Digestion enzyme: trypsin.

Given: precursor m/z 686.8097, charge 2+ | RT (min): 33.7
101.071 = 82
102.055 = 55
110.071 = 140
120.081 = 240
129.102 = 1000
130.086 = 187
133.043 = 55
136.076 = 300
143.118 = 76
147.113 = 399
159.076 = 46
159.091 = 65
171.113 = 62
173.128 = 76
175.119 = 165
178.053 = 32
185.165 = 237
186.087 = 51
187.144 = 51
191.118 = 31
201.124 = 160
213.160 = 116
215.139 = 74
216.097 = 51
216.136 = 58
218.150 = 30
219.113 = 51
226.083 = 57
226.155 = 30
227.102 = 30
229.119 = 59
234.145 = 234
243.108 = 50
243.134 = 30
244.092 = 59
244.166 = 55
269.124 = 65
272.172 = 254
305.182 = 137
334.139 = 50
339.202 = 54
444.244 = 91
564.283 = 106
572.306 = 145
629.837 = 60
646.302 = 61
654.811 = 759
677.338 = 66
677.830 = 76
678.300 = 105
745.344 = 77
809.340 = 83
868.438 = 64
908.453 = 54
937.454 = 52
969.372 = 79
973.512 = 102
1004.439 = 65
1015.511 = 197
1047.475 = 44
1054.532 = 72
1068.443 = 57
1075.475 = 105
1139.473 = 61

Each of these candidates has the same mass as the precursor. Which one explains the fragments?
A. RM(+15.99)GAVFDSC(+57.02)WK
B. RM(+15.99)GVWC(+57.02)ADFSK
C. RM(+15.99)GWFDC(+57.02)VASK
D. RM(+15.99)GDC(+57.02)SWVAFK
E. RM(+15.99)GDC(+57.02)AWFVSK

Best fit: C
Ion types: b and y; matched: 1 for A, 4 for B, 8 for C, 1 for D and 3 for E.

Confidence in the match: almost certain
Assigned peaks: 147.113 -> y1+, 234.145 -> y2+, 305.182 -> y3+, 564.283 -> y5+, 809.340 -> b6+, 969.372 -> b7+, 1068.443 -> b8+, 1139.473 -> b9+, 129.102 -> y1-H2O+, 130.086 -> y1-NH3+, 216.136 -> y2-H2O+, 745.344 -> b6-CH4SO+, 1004.439 -> b8-CH4SO+, 1075.475 -> b9-CH4SO+, 654.811 -> p-CH4SO++, 678.300 -> p-NH3++, 120.081 -> immonium F, 133.043 -> immonium C(cam), 159.091 -> immonium W